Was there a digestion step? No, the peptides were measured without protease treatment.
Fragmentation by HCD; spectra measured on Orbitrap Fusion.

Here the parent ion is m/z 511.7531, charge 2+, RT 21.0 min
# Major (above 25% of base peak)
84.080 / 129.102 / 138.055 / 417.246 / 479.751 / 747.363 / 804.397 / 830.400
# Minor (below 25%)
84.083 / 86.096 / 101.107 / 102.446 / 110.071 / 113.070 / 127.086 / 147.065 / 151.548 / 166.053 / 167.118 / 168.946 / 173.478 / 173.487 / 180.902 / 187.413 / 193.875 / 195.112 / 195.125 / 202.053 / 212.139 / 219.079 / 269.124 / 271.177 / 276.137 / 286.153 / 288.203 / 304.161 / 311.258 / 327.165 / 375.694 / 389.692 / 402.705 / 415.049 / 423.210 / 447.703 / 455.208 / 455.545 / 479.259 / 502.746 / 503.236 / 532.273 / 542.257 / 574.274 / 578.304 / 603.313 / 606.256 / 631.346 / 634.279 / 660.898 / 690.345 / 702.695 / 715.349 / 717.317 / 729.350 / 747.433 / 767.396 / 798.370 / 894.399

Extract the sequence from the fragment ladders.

With m/z 511.7531 and charge 2+, the precursor has a neutral mass of 1021.492 Da.

Series: y; read from: C-terminus; start: water plus a proton (19.018):
y2 288.203: +269.185 = perhaps L/I + R (order unknown)
y3 417.246: +129.043 = E
y4 532.273: +115.027 = D
y5 603.313: +71.040 = A
y6 690.345: +87.032 = S
y7 747.363: +57.018 = G
y8 894.399: +147.036 = M(+15.99)
Step from the last y ion to MH+: 128.10 = K

b series from the N-terminal end, starting value H+ (1.007):
b2 276.137: +275.130 = perhaps F + Q, or K + M(+15.99) (order unknown)
b? 606.256: +330.119 = a gap, left open
Last b ion to whole peptide (MH+, less water): 398.23 = a gap, left open

From these steps alone: KM(ox)GSADE[269.185].

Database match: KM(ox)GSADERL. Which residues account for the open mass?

269.185 Da is RL, whose residues add up to 269.185.
Peptide mass: 1021.486 Da (calculated).

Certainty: 0.99
Fragment ions:
84.08,K-NH3 immonium
86.10,L/I immonium
101.11,a_1
212.14,b_2-CH4SO
271.18,y_2-NH3
276.14,b_2
288.20,y_2
417.25,y_3
447.70,y_8++
479.75,precursor-CH4SO++
502.75,precursor-H2O++
503.24,precursor-NH3++
532.27,y_4
542.26,b_6-CH4SO
603.31,y_5
606.26,b_6
690.35,y_6
729.35,y_7-H2O
747.36,y_7
830.40,y_8-CH4SO
894.40,y_8